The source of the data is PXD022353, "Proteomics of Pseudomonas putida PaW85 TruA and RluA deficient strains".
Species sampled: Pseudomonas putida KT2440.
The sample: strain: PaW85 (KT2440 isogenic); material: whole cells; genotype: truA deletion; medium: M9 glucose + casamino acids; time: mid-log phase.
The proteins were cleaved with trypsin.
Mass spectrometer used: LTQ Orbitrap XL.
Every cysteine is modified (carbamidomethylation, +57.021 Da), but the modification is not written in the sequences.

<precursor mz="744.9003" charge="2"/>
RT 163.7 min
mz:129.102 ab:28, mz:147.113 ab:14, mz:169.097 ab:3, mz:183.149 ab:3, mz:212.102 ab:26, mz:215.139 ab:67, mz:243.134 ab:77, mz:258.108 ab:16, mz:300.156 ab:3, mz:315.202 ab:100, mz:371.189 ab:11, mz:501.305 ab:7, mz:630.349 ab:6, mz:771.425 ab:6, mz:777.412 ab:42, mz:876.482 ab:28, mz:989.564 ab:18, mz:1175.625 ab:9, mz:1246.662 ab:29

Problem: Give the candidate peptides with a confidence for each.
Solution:
* LEAGELVFESVPAK: probable

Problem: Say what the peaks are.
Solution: 129.102: y1-18; 147.113: y1; 169.097: int(PA); 215.139: a2; 243.134: b2; 258.108: int(EAG); 300.156: int(GEL); 315.202: y3; 371.189: b4; 501.305: y5; 630.349: y6; 777.412: y7; 876.482: y8; 989.564: y9; 1175.625: y11; 1246.662: y12